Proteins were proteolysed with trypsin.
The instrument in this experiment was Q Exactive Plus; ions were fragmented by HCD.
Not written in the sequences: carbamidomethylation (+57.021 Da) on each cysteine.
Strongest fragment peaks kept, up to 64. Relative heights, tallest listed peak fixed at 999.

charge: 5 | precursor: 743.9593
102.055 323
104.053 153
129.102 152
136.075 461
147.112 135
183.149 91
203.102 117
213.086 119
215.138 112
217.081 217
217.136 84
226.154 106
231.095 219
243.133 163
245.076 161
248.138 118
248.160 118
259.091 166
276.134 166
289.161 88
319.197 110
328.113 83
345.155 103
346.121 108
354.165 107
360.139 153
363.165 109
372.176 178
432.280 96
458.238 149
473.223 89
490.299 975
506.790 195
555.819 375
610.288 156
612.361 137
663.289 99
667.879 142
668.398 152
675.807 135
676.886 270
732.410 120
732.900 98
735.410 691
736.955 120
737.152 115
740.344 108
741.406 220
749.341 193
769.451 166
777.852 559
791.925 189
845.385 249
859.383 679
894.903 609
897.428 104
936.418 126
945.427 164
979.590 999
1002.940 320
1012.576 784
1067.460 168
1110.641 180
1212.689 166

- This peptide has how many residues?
  The peptide is 34 residues long.

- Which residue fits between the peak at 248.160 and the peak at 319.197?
  The two peaks differ by 71.037; this matches alanine (A), residue mass 71.037.

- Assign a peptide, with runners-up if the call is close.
  KPEEIGAGDQGHMFGYATDETEELMPLTHVLATK 0.99

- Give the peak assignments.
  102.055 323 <E immonium>
104.053 153 <M immonium>
129.102 152 <y1-H2O>
136.075 461 <Y immonium>
147.112 135 <y1>
183.149 91 <?>
203.102 117 <int(ET-CO)>
213.086 119 <int(ET-H2O)>
215.138 112 <int(LT)>
217.081 217 <int(TD)>
217.136 84 <?>
226.154 106 <b2>
231.095 219 <int(ET)>
243.133 163 <int(EI)>
245.076 161 <int(DE)>
248.138 118 <?>
248.160 118 <y2>
259.091 166 <int(EE)>
276.134 166 <?>
289.161 88 <?>
319.197 110 <y3>
328.113 83 <int(TDE-H2O)>
345.155 103 <?>
346.121 108 <int(TDE)>
354.165 107 <int(EEI-H2O)>
360.139 153 <int(ETE)>
363.165 109 <?>
372.176 178 <int(EEI)>
432.280 96 <y4>
458.238 149 <?>
473.223 89 <int(TEEL)>
490.299 975 <y9²⁺>
506.790 195 <?>
555.819 375 <y10²⁺>
610.288 156 <b12²⁺>
612.361 137 <y11²⁺>
663.289 99 <?>
667.879 142 <y12-H2O²⁺>
668.398 152 <?>
675.807 135 <b13²⁺>
676.886 270 <y12²⁺>
732.410 120 <?>
732.900 98 <?>
735.410 691 <?>
736.955 120 <?>
737.152 115 <?>
740.344 108 <?>
741.406 220 <y13²⁺>
749.341 193 <b14²⁺>
769.451 166 <y7>
777.852 559 <b15²⁺>
791.925 189 <y14²⁺>
845.385 249 <?>
859.383 679 <b16²⁺>
894.903 609 <b17²⁺>
897.428 104 <b9>
936.418 126 <b18-H2O²⁺>
945.427 164 <b18²⁺>
979.590 999 <y9>
1002.940 320 <b19²⁺>
1012.576 784 <?>
1067.460 168 <b20²⁺>
1110.641 180 <y10>
1212.689 166 <?>